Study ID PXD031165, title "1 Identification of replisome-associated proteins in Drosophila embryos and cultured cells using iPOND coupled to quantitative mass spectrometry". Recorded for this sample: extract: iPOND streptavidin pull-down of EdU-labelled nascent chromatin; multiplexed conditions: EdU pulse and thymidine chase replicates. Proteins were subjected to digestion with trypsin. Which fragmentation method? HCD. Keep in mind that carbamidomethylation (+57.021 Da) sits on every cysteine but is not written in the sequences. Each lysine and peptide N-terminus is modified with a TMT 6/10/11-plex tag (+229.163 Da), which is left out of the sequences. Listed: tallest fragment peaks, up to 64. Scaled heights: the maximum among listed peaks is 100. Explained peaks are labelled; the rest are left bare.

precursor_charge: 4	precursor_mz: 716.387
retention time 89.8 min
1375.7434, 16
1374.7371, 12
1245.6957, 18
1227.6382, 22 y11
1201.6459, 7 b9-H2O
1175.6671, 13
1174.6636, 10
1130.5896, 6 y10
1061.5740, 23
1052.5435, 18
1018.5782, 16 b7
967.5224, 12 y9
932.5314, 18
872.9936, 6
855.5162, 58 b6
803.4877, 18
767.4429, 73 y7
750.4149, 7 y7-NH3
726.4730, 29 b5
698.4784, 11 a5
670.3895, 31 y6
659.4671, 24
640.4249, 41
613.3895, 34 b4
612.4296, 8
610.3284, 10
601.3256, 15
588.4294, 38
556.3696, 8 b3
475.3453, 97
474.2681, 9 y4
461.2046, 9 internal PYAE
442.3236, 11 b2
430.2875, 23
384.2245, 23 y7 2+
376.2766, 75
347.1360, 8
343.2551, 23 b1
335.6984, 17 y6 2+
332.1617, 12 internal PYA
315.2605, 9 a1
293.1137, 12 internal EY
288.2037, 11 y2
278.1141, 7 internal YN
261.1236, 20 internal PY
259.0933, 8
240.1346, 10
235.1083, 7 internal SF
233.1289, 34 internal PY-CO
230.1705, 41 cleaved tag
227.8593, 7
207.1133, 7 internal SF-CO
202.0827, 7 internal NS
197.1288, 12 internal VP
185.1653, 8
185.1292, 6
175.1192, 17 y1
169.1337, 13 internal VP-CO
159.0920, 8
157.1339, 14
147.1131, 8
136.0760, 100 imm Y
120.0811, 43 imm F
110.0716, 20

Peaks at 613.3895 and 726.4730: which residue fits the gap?
The distance between the peaks is 113.0835, which fits the residue mass of leucine or isoleucine (L/I), 113.0841.

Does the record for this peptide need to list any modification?
No, none to report.

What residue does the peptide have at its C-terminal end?
Arginine, written R.

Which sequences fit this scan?
#1 LVNGLEYNSFLGVPYAEPPVGELR: 0.99

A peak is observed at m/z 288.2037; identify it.
The signal at m/z 288.2037 corresponds to y2, namely the last 2 residues (LR), charge 1+.